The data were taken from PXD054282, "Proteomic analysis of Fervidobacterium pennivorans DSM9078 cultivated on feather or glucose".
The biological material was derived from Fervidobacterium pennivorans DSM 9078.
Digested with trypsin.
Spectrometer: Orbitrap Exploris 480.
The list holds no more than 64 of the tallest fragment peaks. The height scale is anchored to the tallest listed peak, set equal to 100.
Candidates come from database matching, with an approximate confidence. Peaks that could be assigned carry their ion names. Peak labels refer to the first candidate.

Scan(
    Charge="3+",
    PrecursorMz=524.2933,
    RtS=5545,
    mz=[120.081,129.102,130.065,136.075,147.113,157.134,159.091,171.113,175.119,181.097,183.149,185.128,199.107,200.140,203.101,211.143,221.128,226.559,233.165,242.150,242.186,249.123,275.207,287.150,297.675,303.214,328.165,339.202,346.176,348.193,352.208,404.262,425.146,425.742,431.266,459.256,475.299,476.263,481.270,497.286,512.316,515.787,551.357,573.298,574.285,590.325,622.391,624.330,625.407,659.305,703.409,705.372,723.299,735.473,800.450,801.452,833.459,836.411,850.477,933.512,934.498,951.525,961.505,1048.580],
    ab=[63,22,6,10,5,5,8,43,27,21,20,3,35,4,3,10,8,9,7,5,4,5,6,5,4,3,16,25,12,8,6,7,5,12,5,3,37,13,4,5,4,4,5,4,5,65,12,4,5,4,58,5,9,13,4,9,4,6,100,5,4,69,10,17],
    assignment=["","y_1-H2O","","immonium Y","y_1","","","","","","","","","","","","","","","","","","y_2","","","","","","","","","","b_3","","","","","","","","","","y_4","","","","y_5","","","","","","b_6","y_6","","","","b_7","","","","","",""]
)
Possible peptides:
#1 M[Oxidation]NYLNAIIAYLKK	90%
Modified residues: oxidation on M1
Formula: C73H119N17O19S
Calculated monoisotopic mass: 1569.8589 Da
Precursor mass error: -0.5 ppm
Bonds covered: 7 of 12
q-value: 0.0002
Source protein: ABC-type branched-chain amino acid transport system, permease component (Ferpe_0629, H9UB65)
Residues: 297-309
Organism: Fervidobacterium pennivorans
Neutral mass: 1569.858 Da
Residues the ladder does not order: M1-Y3, L4-A6, Y10-L11